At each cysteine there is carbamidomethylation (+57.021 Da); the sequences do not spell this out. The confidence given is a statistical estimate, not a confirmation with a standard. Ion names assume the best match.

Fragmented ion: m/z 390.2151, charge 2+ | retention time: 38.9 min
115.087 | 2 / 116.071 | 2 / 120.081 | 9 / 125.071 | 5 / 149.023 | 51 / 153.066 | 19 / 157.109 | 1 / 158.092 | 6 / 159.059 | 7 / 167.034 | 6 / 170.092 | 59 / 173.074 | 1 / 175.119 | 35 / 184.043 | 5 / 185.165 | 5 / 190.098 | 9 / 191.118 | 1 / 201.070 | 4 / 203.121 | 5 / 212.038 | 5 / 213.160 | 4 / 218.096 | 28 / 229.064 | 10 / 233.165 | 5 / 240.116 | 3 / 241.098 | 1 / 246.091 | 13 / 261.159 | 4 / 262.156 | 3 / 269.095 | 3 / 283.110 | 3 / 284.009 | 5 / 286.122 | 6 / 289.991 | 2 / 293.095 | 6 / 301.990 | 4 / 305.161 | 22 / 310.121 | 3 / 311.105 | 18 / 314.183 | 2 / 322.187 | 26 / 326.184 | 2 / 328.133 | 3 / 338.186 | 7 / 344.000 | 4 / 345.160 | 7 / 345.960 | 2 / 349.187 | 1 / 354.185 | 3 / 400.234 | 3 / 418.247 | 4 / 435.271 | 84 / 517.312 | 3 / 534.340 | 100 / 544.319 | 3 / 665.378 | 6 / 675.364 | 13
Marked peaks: 534.340 y4 | 435.271 y3 | 175.119 y1 | 218.096 a2 | 322.187 y2 | 305.161 y2-NH3 | 246.091 b2 | 229.064 b2-NH3 | 120.081 imm(F) | 345.160 b3 | 158.092 y1-NH3 | 665.378 y5 | 185.165 internal VI-CO | 233.165 internal IF-CO | 213.160 internal VI | 261.159 internal IF | 418.247 y3-NH3 | 328.133 b3-NH3 | 517.312 y4-NH3 | 157.109 y1-H2O
Putative peptide: NMVIFR [99%]
PTMs: none | Calculated mass: 778.4160 Da | Intensity explained: 58% | Backbone bonds with an ion: 5 of 5 | Protein: Pancreatic alpha-amylase (AMY2A, P04746) | Location: 408-413 | Organism: Homo sapiens | Measured neutral mass: 778.416 Da | Residues whose order the peaks leave open: none

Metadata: Species: Homo sapiens. Digestion protease: trypsin. Fragmentation: HCD.